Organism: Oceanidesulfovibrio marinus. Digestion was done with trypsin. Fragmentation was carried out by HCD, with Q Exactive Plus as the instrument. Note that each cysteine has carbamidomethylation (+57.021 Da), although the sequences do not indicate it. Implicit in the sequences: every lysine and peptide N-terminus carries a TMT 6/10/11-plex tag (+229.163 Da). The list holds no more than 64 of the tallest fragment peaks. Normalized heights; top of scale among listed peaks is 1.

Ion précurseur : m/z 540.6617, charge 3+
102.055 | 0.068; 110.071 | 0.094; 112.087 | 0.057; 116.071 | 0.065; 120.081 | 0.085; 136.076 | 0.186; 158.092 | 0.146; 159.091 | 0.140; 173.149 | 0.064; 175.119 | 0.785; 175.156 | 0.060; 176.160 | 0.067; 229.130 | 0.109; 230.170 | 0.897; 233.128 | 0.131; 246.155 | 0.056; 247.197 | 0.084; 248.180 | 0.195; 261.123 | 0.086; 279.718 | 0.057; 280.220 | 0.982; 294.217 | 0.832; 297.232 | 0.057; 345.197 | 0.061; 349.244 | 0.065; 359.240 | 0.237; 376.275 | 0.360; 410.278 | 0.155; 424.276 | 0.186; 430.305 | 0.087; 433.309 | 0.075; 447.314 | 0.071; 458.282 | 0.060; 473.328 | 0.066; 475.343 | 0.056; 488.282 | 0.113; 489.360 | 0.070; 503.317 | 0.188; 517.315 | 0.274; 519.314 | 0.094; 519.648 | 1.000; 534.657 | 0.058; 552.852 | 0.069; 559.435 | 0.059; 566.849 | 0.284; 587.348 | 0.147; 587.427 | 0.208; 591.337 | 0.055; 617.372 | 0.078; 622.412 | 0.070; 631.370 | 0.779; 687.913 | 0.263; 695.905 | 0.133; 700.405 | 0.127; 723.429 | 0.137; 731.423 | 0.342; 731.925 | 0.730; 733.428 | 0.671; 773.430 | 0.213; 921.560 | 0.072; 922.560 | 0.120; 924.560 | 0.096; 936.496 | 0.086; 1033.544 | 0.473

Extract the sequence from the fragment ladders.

Neutral mass 1618.963 Da (precursor m/z 540.6617, 3+).

In the y series, reading runs from the C-terminus and begins at water plus a proton (19.018):
y1 175.119: +156.101 = R
y2 246.155: +71.036 = A
y3 359.240: +113.085 = L/I
y4 488.282: +129.042 = E
y5 587.348: +99.066 = V
y6 773.430: +186.082 = W
y7 936.496: +163.066 = Y
y8 1033.544: +97.048 = P
From: last y ion; to: whole peptide (MH+); difference: 586.43 = K(+229.16) with the terminal +229.16

Peptide match KPYWVELAR; calc. mass 1618.960 Da. The steps do not tell L from I, so the letters chosen there are not shown by the ladders.

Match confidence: firm, 99%
Peak annotations:
102.055 immonium E
112.087 immonium R-NH3
136.076 immonium Y
158.092 y1-NH3
159.091 immonium W
175.119 y1
229.130 y2-NH3
230.170 whole tag
233.128 int(PY-CO)
246.155 y2
261.123 int(PY)
294.217 b1++
359.240 y3
424.276 b3++
488.282 y4
517.315 b4++
534.657 precursor-H2O+++
559.435 a1
566.849 b5++
587.348 y5
587.427 b1
631.370 b6++
687.913 b7++
723.429 b8++
773.430 y6
936.496 y7
1033.544 y8